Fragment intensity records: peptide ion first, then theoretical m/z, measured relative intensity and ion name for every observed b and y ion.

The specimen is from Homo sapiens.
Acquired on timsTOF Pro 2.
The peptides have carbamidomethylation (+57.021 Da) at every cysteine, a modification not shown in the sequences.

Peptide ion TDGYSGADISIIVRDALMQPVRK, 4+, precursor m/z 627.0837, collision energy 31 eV
274.103; 0.535 "b3"
379.721; 0.547 "y6++"
437.167; 0.332 "b4"
499.335; 0.453 "y4"
524.199; 0.409 "b5"
627.394; 0.319 "y5"
656.880; 1.000 "y11++"
713.422; 0.431 "y12++"
758.434; 0.409 "y6"
767.284; 0.341 "b8"
769.964; 0.479 "y13++"
813.480; 0.866 "y14++"
870.022; 0.297 "y15++"
871.518; 0.466 "y7"
927.535; 0.129 "y16++"
963.054; 0.362 "y17++"
991.564; 0.379 "y18++"
1035.080; 0.233 "y19++"

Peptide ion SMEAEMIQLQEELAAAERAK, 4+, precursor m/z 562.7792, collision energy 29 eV
479.769; 1.000 "y9++"
503.294; 0.589 "y4"
544.291; 0.976 "y10++"
548.202; 0.625 "b5"
645.368; 0.470 "y6"
716.405; 0.548 "y7"
728.891; 0.548 "y13++"
829.489; 0.244 "y8"
958.532; 0.649 "y9"

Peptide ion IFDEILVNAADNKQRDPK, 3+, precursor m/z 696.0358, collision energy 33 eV
244.166; 0.286 "y2"
261.160; 0.254 "b2"
376.187; 0.169 "b3"
500.762; 0.322 "y8++"
505.229; 0.264 "b4"
515.294; 0.271 "y4"
536.281; 0.312 "y9++"
618.313; 0.450 "b5"
628.821; 0.768 "y11++"
643.352; 0.361 "y5"
678.355; 0.525 "y12++"
722.378; 0.303 "b13++"
731.397; 0.232 "b6"
734.897; 0.308 "y13++"
771.447; 0.184 "y6"
791.439; 0.264 "y14++"
830.466; 0.143 "b7"
855.960; 0.402 "y15++"
885.490; 0.191 "y7"
913.474; 0.823 "y16++"
921.971; 0.266 "b16++"
970.497; 0.160 "b17++"
987.008; 1.000 "y17++"
1071.554; 0.266 "y9"
1142.591; 0.048 "y10"
1256.634; 0.172 "y11"
1468.787; 0.133 "y13"

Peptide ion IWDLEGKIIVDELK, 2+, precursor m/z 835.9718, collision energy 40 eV
260.197; 0.453 "y2"
300.171; 0.479 "b2"
389.239; 0.448 "y3"
415.198; 1.000 "b3"
504.266; 0.307 "y4"
603.335; 0.281 "y5"
657.324; 0.448 "b5"
716.419; 0.490 "y6"
829.503; 0.562 "y7"
842.441; 0.604 "b7"
955.525; 0.396 "b8"
957.598; 0.427 "y8"
1014.619; 0.328 "y9"
1068.609; 0.292 "b9"
1143.662; 0.474 "y10"
1167.677; 0.255 "b10"
1256.746; 0.250 "y11"
1282.704; 0.286 "b11"
1371.773; 0.062 "y12"
1411.747; 0.156 "b12"
1524.831; 0.948 "b13"

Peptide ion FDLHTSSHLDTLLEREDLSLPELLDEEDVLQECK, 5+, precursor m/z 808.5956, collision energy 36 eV
307.143; 0.729 "y2"
436.186; 0.384 "y3"
564.245; 0.511 "y4"
575.258; 0.947 "y9++"
677.329; 1.000 "y5"
776.397; 0.564 "y6"
891.424; 0.639 "y7"
1015.504; 0.248 "y17++"
1020.467; 0.466 "y8"
1105.540; 0.993 "b19++"
1149.509; 0.338 "y9"
1162.082; 0.707 "b20++"
1264.536; 0.173 "y10"

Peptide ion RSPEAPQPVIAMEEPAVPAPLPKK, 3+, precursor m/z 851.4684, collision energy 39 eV
372.261; 0.547 "y3"
383.696; 0.642 "b7++"
538.298; 1.000 "b10++"
573.848; 0.547 "y11++"
639.337; 0.296 "b12++"
739.408; 0.660 "y14++"
750.487; 0.421 "y7"
766.384; 0.377 "b7"
849.556; 0.528 "y8"
852.425; 0.660 "b16++"
962.505; 0.390 "b9"
1017.646; 0.566 "y10"
1075.589; 0.296 "b10"
1146.627; 0.057 "b11"
1535.752; 0.138 "b14"

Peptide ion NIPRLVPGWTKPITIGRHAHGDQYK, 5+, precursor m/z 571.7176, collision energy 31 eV
228.134; 0.180 "b2"
297.690; 0.332 "b5++"
310.176; 0.275 "y2"
424.261; 0.239 "b8++"
438.235; 0.280 "y3"
481.288; 0.166 "b4"
553.262; 0.168 "y4"
584.784; 0.313 "y10++"
594.372; 0.514 "b5"
610.283; 0.339 "y5"
641.326; 0.251 "y11++"
680.398; 0.239 "b12++"
691.850; 0.396 "y12++"
693.441; 0.894 "b6"
736.940; 0.130 "b13++"
747.342; 0.311 "y6"
748.392; 0.336 "y13++"
796.918; 1.000 "y14++"
818.379; 0.213 "y7"
847.515; 0.156 "b8"
860.966; 0.429 "y15++"
872.517; 0.128 "b16++"
911.490; 0.258 "y16++"
955.438; 0.059 "y8"
1033.040; 0.268 "y18++"
1134.642; 0.111 "b10"
1168.561; 0.208 "y10"